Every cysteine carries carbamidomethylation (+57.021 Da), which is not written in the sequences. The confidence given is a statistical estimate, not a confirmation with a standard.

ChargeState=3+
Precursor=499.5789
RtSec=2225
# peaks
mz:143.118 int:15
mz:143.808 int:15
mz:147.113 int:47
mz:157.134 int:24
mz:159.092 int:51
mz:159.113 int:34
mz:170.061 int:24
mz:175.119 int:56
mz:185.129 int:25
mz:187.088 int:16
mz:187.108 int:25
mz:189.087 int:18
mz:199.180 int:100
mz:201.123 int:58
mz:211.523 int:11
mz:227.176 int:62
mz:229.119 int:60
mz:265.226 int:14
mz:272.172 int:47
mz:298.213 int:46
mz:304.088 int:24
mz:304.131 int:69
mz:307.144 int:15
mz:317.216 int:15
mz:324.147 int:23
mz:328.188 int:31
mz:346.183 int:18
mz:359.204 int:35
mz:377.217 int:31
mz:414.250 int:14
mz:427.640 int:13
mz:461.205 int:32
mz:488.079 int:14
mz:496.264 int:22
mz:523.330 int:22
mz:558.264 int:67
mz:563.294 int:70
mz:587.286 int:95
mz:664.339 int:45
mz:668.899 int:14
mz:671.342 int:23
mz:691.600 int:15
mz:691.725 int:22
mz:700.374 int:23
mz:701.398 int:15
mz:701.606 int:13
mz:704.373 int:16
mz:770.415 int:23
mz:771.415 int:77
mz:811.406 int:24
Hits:
  WHHICVTWTTR	0.99
Modified residues: only the fixed ones | Theoretical neutral mass: 1495.7143 Da | Intensity explained: 20% | Species: Bos taurus | Measured neutral mass: 1495.715 Da
Marked peaks: 159.092 W immonium, 175.119 y1, 324.147 b2, 359.204 y3-18, 377.217 y3, 461.205 b3, 563.294 y4, 664.339 y5

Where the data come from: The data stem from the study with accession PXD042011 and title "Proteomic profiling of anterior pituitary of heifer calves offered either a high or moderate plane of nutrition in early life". The analysed material came from Bos taurus. Sample conditions: material: anterior pituitary; time: 21 weeks of age. The peptides result from digestion with trypsin. Acquired on Q Exactive HF with HCD.